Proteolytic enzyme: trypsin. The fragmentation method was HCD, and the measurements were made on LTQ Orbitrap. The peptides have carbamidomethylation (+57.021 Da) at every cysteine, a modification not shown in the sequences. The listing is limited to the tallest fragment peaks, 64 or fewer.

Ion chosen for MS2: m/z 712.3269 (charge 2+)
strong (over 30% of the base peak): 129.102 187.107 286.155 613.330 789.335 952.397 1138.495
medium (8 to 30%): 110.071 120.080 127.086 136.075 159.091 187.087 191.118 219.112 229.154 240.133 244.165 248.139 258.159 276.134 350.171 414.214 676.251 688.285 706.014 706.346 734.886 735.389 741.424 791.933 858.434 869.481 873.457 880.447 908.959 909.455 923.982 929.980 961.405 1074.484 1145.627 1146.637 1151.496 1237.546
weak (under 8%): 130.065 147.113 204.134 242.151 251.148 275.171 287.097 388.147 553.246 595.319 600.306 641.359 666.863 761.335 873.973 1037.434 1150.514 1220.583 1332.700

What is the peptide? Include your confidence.
VWTNCYHLYPA
Match confidence: 99%
Also possible: none

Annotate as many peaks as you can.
[(187.107, "y2"), (350.171, "y3"), (600.306, "y5"), (1138.495, "y9"), (286.155, "b2"), (961.405, "b7"), (1074.484, "b8"), (1237.546, "b9"), (258.159, "a2"), (414.214, "int YHL"), (110.071, "immonium H"), (136.075, "immonium Y"), (159.091, "immonium W")]

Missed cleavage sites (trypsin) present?
Count: 0.

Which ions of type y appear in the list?
y2, y3, y5 and y9.